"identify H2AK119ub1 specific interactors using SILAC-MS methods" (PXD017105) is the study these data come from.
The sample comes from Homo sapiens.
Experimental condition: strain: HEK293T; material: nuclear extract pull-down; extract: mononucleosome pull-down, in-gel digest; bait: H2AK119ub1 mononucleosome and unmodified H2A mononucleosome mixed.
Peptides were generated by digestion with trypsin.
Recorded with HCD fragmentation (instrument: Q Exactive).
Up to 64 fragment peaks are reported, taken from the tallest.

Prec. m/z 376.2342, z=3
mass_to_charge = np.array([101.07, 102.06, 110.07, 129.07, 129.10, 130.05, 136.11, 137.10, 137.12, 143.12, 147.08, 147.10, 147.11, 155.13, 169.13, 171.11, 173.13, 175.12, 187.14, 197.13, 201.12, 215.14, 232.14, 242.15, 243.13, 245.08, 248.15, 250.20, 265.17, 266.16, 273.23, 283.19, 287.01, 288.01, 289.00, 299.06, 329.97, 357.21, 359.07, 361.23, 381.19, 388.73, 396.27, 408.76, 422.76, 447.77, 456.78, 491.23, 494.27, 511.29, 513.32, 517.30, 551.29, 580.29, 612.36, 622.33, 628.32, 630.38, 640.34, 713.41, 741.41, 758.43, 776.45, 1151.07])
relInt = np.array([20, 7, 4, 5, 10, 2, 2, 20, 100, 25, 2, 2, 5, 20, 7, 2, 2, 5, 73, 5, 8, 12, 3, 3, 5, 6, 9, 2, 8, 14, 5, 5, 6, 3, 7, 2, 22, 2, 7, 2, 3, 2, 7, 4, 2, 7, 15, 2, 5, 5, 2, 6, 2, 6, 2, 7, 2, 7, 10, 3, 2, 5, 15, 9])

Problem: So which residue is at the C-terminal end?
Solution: Lysine (K).

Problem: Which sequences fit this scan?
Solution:
  TLK[Label:13C(6)15N(2)]K[Label:13C(6)15N(2)]EDIQK[Label:13C(6)15N(2)] [99%]

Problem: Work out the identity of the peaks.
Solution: 137.12 (y1-H2O), 187.14 (a2), 155.13 (y1), 101.07 (imm. Q), 456.78 (y7 2+), 776.45 (y6), 266.16 (y2-NH3), 215.14 (b2), 640.34 (y5), 265.17 (y2-H2O), 102.06 (imm. E), 396.27 (y3), 622.33 (y5-H2O), 447.77 (y7-H2O 2+), 517.30 (int(K[Label:13C(6)15N(2)]K[Label:13C(6)15N(2)]ED)), 758.43 (y6-H2O), 283.19 (y2), 197.13 (b2-H2O), 511.29 (y4), 494.27 (y4-NH3), 381.19 (int(K[Label:13C(6)15N(2)]ED)), 713.41 (b6-H2O), 513.32 (y8 2+), 357.21 (b6-H2O 2+), 388.73 (y6 2+), 422.76 (b7 2+)

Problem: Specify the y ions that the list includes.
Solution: y1, y2, y3, y4, y5, y6, y7 and y8.